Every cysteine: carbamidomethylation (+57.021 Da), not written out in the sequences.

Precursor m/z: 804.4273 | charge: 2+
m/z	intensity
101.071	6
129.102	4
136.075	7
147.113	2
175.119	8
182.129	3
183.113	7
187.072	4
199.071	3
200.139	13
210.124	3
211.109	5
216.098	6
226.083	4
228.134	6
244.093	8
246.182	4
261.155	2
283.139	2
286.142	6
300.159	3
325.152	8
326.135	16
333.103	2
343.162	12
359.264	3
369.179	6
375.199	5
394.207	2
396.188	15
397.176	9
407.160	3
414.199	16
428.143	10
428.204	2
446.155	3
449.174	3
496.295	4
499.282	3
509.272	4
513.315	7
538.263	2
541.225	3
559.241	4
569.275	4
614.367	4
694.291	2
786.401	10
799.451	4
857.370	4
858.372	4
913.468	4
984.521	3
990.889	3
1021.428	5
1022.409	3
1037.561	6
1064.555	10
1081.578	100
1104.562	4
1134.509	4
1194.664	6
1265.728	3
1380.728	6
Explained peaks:
y1	175.119
y4	513.315
y5	614.367
y7	799.451
y9	984.521
y10	1081.578
y11	1194.664
y13	1380.728
b2	228.134
b3	343.162
b4	414.199
y4-NH3	496.295
y10-NH3	1064.555
b2-H2O	210.124
b2-NH3	211.109
b3-H2O	325.152
b3-NH3	326.135
b4-H2O	396.188
b4-NH3	397.176
b5-H2O	509.272
a1	101.071
a2	200.139
int. DA	187.072
int. PAN	283.139
int. VDA	286.142
int. DAI	300.159
Best match: QVDAIPANGQTPIQR
Posterior probability: 99%
Modifications: none | Theoretical neutral mass: 1606.8427 Da | Precursor error: -1.7 ppm | Cleavages seen: 9 of 14 | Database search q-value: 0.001 | Protein match: Fibronectin (FN1, A0A6J2CJR6) | Location: 1937-1951 | Protein's organism: Zalophus californianus | Observed mass: 1606.840 Da | Termini: one end was not made by the enzyme | Order taken from the database: Q1-V2, A7-N8, G9-Q10, P12-Q14

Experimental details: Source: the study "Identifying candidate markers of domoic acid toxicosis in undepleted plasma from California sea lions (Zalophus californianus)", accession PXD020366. Taxon: Zalophus californianus. Plasma diluted, reduced (DTT), alkylated (chloroacetamide), LysC/trypsin digested, C18 spin-column cleanup; nanoLC C18 65 min gradient on Orbitrap Fusion Lumos, positive mode, data-dependent HCD, high-resolution MS1 and MS2, label-free MS1 quantification. Experimental condition: material: plasma, undepleted. Proteins were cut into peptides with trypsin. The measurements were made on Orbitrap Fusion Lumos.